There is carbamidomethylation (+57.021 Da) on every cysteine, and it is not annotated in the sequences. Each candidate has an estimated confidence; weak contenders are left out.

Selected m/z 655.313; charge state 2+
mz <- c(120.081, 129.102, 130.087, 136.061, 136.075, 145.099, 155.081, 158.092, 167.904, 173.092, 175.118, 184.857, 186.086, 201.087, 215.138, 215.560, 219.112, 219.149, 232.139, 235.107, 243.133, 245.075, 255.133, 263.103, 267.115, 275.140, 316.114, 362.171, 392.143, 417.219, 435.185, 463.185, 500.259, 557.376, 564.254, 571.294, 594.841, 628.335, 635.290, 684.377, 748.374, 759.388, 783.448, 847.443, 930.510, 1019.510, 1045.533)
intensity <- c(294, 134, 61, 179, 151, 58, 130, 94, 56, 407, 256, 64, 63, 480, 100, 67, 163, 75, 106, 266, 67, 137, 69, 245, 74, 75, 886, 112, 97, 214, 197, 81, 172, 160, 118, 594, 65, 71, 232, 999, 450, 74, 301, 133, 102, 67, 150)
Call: AEDFVLAM[Oxidation]GQGR - 99%
Mods: oxidation on M8; Calculated monoisotopic mass: 1308.6132 Da; Matched intensity: 79%; Backbone bonds with an ion: 9 of 11; Observed mass: 1308.611 Da
Peak annotations: {"y1": 175.118, "y2": 232.139, "y4": 417.219, "y5": 564.254, "y6": 635.290, "y7": 748.374, "y8": 847.443, "b2": 201.087, "b3": 316.114, "b4": 463.185, "y1-NH3": 158.092, "y5-CH4SO": 500.259, "y6-CH4SO": 571.294, "y7-CH4SO": 684.377, "y8-CH4SO": 783.448, "y9-CH4SO": 930.510, "y10-CH4SO": 1045.533, "a2": 173.092, "a4": 435.185, "int(GQ)": 186.086, "int(DF-CO)": 235.107, "int(ED)": 245.075, "int(DF)": 263.103, "int(DFV)": 362.171, "int(EDF)": 392.143, "Imm-F": 120.081}

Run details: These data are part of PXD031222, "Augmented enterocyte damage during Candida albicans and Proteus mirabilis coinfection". Species listed for the study: Candida albicans and Proteus mirabilis HI4320. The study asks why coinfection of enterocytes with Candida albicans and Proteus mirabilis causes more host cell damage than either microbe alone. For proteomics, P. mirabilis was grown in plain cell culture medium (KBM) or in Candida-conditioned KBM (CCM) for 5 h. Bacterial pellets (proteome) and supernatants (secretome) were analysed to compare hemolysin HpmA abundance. Experimental condition: strain: HI4320; medium: KBM cell culture medium; treatment: none (unconditioned medium); time: 5 h. Digestion of the proteins employed trypsin. Source instrument: Q Exactive HF.